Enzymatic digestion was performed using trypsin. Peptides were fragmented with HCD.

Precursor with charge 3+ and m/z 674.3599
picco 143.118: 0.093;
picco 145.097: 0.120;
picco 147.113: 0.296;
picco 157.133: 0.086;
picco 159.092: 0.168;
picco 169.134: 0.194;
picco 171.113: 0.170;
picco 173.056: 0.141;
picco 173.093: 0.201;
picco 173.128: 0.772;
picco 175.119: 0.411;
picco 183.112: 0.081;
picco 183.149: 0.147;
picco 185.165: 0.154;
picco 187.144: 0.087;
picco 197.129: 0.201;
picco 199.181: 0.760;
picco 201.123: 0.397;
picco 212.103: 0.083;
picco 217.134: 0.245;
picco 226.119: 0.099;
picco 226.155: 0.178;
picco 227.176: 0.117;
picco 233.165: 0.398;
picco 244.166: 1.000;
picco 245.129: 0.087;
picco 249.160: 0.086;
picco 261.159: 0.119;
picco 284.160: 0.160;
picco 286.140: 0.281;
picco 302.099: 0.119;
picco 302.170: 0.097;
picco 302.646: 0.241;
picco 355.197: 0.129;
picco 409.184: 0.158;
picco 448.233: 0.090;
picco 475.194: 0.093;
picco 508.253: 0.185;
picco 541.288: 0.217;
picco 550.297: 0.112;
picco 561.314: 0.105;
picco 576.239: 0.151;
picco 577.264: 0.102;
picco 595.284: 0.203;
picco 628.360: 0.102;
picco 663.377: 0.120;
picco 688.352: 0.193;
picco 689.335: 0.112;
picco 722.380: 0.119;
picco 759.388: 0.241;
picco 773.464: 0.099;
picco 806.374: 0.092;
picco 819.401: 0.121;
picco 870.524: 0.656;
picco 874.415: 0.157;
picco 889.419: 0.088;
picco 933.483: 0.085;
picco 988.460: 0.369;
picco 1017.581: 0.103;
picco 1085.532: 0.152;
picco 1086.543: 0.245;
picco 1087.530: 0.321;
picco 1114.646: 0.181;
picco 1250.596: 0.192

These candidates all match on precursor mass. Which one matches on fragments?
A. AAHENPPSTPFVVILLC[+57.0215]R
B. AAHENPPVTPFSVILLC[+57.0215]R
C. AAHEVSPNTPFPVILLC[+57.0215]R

C, which is AAHEVSPNTPFPVILLC[+57.0215]R.

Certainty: confident, 99%
Peaks accounted for: 870.524 -> y7; 175.119 -> y1; 595.284 -> b6; 508.253 -> b5; 1114.646 -> y9; 409.184 -> b4; 722.380 -> b14-NH3 2+; 561.314 -> y4; 1017.581 -> y8; 577.264 -> b6-H2O; 773.464 -> y6; 806.374 -> b8; 448.233 -> y3; 889.419 -> b9-H2O